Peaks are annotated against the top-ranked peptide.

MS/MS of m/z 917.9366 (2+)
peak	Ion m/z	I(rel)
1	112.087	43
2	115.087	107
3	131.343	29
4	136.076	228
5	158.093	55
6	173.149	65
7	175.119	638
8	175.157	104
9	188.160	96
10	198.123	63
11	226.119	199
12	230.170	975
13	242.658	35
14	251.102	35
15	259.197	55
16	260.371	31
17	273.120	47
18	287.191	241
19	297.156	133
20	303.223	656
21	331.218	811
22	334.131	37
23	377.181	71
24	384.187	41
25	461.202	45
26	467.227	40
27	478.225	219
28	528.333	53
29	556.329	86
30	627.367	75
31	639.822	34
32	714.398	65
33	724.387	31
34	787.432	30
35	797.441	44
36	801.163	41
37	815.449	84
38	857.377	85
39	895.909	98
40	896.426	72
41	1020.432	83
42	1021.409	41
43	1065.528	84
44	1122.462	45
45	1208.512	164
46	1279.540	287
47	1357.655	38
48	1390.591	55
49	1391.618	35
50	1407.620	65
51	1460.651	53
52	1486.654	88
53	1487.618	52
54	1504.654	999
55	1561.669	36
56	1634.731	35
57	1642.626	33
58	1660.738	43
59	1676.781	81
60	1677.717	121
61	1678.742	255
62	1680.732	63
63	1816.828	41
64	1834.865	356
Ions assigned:
m/z 175.119: y1+ +R
m/z 377.181: y3+ +SD
m/z 478.225: y4+ +T
m/z 857.377: y7+ +SYE
m/z 1020.432: y8+ +Y
m/z 1208.512: y10+ +ST
m/z 1279.540: y11+ +A
m/z 1407.620: y12+ +Q
m/z 1504.654: y13+ +P
m/z 331.218: b1+ +[TMT6plex]-T
m/z 556.329: b3+ +PQ
m/z 627.367: b4+ +A
m/z 714.398: b5+ +S
m/z 815.449: b6+ +T
m/z 1065.528: b8+ +YS
m/z 1357.655: b10+ +YE
m/z 1660.738: b13+ +TSD
m/z 158.093: y1-NH3+
m/z 273.120: y2-NH3+
m/z 461.202: y4-NH3+
m/z 1390.591: y12-NH3+
m/z 1486.654: y13-H2O+
m/z 1487.618: y13-NH3+
m/z 797.441: b6-H2O+
m/z 303.223: a1+
m/z 528.333: a3+
m/z 1834.865: p+
m/z 198.123: int. PQ-CO
m/z 226.119: int. PQ
m/z 251.102: int. YS
m/z 297.156: int. PQA
m/z 384.187: int. PQAS
m/z 112.087: immonium R-NH3
m/z 136.076: immonium Y
m/z 230.170: cleaved tag
Likeliest peptide: [TMT6plex]-TPQASTYSYETSDR
Probability: 99%
Next best: none close
PTMs: a TMT 6/10/11-plex tag on the N-terminus
Chemical formula: C75[13C]4H120N19[15N]O30
Bonds covered: 11 of 13
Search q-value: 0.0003
Stretches of unproven order: Y9-E10, S12-D13

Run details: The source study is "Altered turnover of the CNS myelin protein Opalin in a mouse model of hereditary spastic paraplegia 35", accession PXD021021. Taxonomy: Mus musculus. Conditions of this sample: material: brain myelin; mixed conditions: wild type and FA2H knockout at 6, 13 and 17 months. Digestion protease: trypsin. Acquisition was done on LTQ Orbitrap Velos. Fragment m/z values are singly charged equivalents where a charge could be assigned, and as recorded otherwise.